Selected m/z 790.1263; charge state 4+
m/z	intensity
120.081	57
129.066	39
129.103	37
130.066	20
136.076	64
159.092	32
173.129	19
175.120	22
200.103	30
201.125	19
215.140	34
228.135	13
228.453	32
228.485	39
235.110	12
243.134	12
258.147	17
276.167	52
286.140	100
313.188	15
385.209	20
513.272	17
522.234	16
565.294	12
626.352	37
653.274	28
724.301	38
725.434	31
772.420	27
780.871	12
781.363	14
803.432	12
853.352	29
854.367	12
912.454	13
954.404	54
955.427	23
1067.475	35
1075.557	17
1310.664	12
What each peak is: {"y1 +R": 175.120, "y2 +T": 276.167, "y4 +MD": 522.234, "y5 +M": 653.274, "y7 +EA": 853.352, "y8 +T": 954.404, "b2 +EI": 243.134, "b6": 626.352, "a2": 215.140, "int(AQ)": 200.103, "int(AY)": 235.110, "int(AVS)": 258.147, "int(IAQ)": 313.188, "int(DGVL)": 385.209, "imm. Y": 136.076, "imm. W": 159.092}
First choice: EIAQLAVSWQATAYASEDGVLTEAMMDTR [0.90]
Elemental formula: C135H213N35O48S2 | Calculated mass: 3156.4744 Da | Precursor error: +0.5 ppm | Intensity explained: 42% | Measured neutral mass: 3156.476 Da | Stretches of unproven order: E1-I2, A3-A6, V7-L21, E23-A24, M26-D27

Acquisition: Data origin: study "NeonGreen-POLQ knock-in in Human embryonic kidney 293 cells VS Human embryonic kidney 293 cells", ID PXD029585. The sample originates from Homo sapiens. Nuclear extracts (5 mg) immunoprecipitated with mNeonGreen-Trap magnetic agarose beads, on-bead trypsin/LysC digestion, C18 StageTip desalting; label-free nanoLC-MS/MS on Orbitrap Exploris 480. Recorded for this sample: strain: HEK-293T; material: nuclear extract; extract: mNeonGreen-Trap immunoprecipitation. Enzyme: trypsin. Setup: Orbitrap Exploris 480, HCD.